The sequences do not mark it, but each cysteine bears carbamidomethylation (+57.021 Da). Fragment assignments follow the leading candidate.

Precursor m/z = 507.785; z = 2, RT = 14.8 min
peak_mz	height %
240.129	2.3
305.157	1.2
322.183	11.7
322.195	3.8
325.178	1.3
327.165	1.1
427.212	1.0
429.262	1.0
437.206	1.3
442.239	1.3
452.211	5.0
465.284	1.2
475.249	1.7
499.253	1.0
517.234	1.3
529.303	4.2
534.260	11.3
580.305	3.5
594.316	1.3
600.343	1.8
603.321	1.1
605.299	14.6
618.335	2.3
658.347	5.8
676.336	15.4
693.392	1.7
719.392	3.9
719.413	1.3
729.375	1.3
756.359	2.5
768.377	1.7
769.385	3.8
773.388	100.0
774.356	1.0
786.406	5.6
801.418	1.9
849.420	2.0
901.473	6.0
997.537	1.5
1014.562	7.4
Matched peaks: int(PAA) = 240.13 | y2-NH3 = 305.16 | y2 = 322.18 | y3 = 437.21 | y8-H2O^2 = 442.24 | int(PAAPD) = 452.21 | y4-NH3 = 517.23 | y4 = 534.26 | y5 = 605.30 | y6 = 676.34 | b7 = 693.39 | y7-NH3 = 756.36 | y7 = 773.39 | y8 = 901.47 | parent = 1014.56
Candidate sequences:
1. LKPAAPDFR (almost certain, 99%)
Mods: none | Elemental formula: C47H75N13O12 | Calculated mass: 1013.5658 Da | Explained intensity: 76% | Bond coverage: 7 of 8 | Observed mass: 1013.555 Da

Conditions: Digestion enzyme: trypsin.